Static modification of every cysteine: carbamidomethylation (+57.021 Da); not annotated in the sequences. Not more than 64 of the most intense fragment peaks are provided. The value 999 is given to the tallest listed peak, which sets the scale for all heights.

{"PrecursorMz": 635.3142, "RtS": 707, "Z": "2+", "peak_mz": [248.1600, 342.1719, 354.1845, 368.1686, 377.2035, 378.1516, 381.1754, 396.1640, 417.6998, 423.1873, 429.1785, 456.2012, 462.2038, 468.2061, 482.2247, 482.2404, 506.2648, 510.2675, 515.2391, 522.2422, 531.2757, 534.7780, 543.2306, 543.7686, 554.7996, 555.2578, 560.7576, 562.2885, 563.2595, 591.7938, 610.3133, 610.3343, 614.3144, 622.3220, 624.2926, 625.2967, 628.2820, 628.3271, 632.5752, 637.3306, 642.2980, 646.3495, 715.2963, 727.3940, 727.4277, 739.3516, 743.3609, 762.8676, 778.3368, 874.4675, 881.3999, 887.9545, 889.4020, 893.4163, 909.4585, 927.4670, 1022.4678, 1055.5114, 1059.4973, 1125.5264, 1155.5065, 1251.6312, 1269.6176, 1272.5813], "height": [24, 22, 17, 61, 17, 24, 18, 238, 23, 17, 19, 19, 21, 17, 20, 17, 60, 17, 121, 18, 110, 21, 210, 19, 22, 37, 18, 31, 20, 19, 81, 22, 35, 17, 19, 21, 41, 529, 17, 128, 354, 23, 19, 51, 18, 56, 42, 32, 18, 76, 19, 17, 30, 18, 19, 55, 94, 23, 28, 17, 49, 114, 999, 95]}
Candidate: SGGGHFVPPGETK (prob. 0.99)
Modifications: none | Molecular formula: C56H84N16O18 | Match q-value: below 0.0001 | Protein match: 182 kDa tankyrase-1-binding protein (Tnks1bp1, P58871) | Location: 1136-1148 | Organism: Mus musculus | Residues whose order the peaks leave open: P9-G10, T12-K13
Matched peaks:
  248.1600 y2
  368.1686 a5
  377.2035 y3
  378.1516 b5-H2O
  381.1754 int(PPGE)
  396.1640 b5
  482.2247 int(PPGET)
  506.2648 y9(2+)
  515.2391 a6
  531.2757 y5
  534.7780 y10(2+)
  543.2306 b6
  591.7938 y12(2+)
  610.3133 y6-H2O
  624.2926 b7-H2O
  628.3271 y6
  642.2980 b7
  727.3940 y7
  739.3516 b8
  874.4675 y8
  893.4163 b10
  1022.4678 b11
  1269.6176 precursor

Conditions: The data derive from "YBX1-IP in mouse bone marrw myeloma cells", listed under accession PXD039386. The sample under study is from Mus musculus. Experimental condition: material: bone marrow myeloma cells; treatment: immunoprecipitation with anti-YBX1 antibody; extract: YBX1 immunoprecipitate, in-gel trypsin digest. The protease here was trypsin. The instrument was Q Exactive HF, and the fragmentation method was CID.